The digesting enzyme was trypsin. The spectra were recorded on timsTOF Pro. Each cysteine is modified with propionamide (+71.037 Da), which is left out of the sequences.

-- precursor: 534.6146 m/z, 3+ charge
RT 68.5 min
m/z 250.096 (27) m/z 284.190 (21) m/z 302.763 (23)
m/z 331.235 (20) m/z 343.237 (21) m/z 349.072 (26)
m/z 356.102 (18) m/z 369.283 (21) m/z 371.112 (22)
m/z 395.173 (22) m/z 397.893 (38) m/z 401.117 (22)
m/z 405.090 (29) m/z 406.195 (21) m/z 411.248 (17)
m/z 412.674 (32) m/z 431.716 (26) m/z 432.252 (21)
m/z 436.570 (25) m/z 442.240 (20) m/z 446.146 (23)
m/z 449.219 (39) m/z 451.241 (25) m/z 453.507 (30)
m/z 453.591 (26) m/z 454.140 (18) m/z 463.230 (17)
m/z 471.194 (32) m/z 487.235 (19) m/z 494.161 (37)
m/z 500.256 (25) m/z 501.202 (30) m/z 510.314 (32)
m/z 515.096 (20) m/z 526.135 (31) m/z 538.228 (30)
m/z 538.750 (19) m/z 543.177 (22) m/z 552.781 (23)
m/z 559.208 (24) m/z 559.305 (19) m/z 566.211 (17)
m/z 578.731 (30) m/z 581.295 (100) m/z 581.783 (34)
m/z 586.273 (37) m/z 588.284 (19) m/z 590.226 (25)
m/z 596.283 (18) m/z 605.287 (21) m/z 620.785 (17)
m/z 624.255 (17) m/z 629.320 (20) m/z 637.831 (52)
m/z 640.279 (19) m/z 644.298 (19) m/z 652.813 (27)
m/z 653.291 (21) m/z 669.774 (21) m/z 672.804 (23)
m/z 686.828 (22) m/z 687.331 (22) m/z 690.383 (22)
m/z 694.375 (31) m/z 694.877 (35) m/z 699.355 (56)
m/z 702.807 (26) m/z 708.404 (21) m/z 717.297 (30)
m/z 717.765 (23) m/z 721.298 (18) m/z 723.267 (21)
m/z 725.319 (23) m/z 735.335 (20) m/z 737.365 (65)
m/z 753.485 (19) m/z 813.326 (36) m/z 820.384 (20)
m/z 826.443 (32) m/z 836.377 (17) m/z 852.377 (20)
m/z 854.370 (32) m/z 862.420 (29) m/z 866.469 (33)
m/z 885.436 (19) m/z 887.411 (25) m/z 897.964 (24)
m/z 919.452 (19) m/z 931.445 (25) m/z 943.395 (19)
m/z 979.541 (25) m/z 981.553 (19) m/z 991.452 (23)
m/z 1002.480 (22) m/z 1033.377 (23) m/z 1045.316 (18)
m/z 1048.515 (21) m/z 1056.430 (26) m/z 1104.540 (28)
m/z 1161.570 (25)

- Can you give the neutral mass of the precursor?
  The m/z less the proton mass (1.00728), all multiplied by 3, is 1600.822 Da.

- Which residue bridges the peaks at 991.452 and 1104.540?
  The gap equals 113.088 and corresponds to leucine or isoleucine (L/I), which has a residue mass of 113.084.

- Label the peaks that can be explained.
  449.219	y3 +CQK
586.273	y4 +H
699.355	y5 +L
862.420	y6 +Y
431.716	y6++
991.452	y7 +E
1104.540	y8 +L
552.781	y8++
1161.570	y9 +G
581.295	y9++
637.831	y10++ +L
694.375	y11++ +I
487.235	y7-H2O++
629.320	y10-NH3++
694.877	y11++ iso1

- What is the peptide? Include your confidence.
  1. DVILGLEYLHCQK, almost certain

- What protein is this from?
  Calcium/calmodulin-dependent protein kinase kinase 1 (CAMKK1, Q8N5S9), residues 258 to 270.

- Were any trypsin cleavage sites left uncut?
  The peptide contains none.

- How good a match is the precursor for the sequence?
  The theoretical value, m/z 534.6167, yields a relative error of -4.0 ppm.